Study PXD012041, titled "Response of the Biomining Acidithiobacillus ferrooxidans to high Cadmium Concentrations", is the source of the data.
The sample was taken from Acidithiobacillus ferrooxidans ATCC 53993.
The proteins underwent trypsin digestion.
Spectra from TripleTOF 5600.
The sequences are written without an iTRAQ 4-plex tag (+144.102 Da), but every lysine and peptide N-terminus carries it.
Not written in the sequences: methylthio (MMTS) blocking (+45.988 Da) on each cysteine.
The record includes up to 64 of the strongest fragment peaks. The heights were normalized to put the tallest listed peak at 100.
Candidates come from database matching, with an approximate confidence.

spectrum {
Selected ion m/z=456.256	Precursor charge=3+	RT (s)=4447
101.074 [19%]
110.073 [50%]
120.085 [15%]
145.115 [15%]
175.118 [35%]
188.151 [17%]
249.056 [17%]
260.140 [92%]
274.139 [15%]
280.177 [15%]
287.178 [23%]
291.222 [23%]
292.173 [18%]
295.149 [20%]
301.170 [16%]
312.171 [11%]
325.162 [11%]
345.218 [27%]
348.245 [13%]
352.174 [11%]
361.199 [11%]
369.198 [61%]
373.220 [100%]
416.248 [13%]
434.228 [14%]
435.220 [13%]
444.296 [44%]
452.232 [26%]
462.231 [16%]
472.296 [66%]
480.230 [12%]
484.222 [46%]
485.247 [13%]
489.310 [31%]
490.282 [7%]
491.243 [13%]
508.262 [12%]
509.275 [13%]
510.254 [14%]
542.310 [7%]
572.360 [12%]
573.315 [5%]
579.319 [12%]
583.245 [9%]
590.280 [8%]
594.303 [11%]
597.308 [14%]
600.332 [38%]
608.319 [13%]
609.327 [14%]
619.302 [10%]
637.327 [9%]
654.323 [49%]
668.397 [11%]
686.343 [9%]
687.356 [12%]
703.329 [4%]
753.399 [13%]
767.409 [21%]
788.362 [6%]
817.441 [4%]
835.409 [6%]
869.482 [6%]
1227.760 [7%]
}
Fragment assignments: 110.07 [imm. H] | 175.12 [y1] | 260.14 [b1] | 295.15 [y2-NH3] | 352.17 [y3-NH3] | 369.20 [y3] | 373.22 [b2] | 444.30 [a3] | 472.30 [b3] | 484.22 [y4] | 597.31 [y5] | 654.32 [y6] | 767.41 [y7]
Interpretation: DLVQLGLDGHR (confidence 0.99)
Modifications: only the fixed ones
Formula: C56[13C]3H99N18[15N]O18
Bond coverage: 9 of 10